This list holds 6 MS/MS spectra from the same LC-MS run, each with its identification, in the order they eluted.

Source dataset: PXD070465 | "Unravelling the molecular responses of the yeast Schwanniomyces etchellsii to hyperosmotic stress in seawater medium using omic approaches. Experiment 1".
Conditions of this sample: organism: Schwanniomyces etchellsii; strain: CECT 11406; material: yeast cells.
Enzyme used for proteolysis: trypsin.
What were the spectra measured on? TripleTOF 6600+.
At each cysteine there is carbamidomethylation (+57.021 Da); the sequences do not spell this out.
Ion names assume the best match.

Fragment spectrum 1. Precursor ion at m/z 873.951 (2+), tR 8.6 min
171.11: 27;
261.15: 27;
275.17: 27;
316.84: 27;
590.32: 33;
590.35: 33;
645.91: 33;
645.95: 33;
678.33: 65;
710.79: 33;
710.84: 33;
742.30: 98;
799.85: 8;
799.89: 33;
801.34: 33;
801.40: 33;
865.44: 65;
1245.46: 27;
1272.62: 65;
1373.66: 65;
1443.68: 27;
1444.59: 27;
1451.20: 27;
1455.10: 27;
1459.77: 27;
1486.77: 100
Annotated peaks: 590.32: y5, 171.11: b2 +VA, 1272.62: b12, 1373.66: b13 +T, 1486.77: b14 +I, 801.40: y7-H2O, 678.33: b13-H2O^2+, 865.44: precursor-NH3^2+
Best hit: VAASSDQLRTQDTINK (0.90)

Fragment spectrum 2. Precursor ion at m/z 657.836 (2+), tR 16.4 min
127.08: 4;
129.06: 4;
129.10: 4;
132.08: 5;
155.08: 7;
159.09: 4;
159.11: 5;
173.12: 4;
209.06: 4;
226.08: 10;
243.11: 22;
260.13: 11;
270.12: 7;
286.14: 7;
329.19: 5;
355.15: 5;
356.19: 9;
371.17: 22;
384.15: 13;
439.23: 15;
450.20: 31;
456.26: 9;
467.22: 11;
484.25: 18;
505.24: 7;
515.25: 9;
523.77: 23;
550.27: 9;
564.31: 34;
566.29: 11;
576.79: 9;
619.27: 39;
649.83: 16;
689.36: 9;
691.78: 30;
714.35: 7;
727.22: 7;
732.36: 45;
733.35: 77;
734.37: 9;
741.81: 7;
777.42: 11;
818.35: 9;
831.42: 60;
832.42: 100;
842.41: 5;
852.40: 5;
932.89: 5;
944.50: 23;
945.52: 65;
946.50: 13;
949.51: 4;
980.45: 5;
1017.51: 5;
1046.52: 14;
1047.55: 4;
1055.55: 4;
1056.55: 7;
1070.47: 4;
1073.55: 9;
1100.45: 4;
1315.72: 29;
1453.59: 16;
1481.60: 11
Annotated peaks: 619.27: y5, 732.36: y6 +L, 831.42: y7 +V, 944.50: y8 +L, 243.11: b3 +GAN, 371.17: b4 +Q, 484.25: b5 +L, 714.35: y6-H2O, 1055.55: y9-NH3, 226.08: b3-NH3, 467.22: b5-NH3, 456.26: a5
Best hit: GANQLVLDEAER (0.90)

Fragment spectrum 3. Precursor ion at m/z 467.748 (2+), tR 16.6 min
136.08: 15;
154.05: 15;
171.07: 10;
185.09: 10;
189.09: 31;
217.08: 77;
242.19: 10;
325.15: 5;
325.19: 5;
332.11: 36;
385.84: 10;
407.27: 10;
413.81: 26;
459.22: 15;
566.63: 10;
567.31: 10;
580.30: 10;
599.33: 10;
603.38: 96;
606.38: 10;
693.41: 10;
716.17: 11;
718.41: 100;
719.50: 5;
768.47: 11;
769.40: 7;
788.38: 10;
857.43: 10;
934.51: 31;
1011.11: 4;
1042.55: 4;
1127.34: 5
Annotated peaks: 407.27: y3 +FLK, 603.38: y5 +PV, 718.41: y6 +D, 217.08: b2 +SE, 332.11: b3 +D, 788.38: b7, 242.19: y2-H2O, 189.09: a2, 459.22: int. DPVF
Best hit: SEDPVFLK (0.95)

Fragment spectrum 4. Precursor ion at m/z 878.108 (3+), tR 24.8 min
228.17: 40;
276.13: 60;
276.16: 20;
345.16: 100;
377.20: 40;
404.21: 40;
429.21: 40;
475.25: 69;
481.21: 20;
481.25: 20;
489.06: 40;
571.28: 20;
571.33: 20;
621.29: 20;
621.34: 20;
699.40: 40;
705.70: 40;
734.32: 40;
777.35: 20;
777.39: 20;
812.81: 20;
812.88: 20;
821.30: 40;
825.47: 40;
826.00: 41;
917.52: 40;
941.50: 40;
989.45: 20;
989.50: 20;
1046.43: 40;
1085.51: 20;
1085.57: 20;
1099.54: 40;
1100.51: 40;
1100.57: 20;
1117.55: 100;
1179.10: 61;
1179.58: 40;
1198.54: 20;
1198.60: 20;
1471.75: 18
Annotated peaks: 404.21: y3 +EQK, 475.25: y4 +A, 989.50: y9, 1117.55: y10 +Q, 228.17: b2 +VK, 1085.51: b10, 1198.60: b11 +L, 1179.58: b22^2+, 1099.54: y10-H2O, 1100.51: y10-NH3
Best hit: VKPDTSAEQELGFLQADNTIAEQK (0.90)

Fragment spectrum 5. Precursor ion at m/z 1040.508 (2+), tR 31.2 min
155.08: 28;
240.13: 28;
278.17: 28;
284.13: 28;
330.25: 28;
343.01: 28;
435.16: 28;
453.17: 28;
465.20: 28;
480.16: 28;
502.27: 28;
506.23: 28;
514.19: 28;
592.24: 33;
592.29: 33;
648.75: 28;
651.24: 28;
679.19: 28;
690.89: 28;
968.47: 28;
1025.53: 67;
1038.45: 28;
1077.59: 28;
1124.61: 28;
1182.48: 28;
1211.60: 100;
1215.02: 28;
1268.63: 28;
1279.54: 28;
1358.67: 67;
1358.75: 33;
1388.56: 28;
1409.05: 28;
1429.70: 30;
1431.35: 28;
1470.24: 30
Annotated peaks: 1025.53: y8, 1211.60: y10 +GE, 1358.67: y11 +F, 1429.70: y12 +A
Best hit: SYDSVVAFGEQPVSYLYR (0.90)

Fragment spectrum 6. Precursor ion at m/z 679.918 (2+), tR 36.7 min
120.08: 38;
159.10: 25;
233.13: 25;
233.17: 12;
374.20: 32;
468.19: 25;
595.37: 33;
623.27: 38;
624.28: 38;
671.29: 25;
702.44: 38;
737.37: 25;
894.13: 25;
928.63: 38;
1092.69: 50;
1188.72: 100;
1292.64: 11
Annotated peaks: 702.44: y6, 928.63: y8 +LL, 1188.72: y10 +PY
Best hit: AVPYLLLTEVIK (0.90)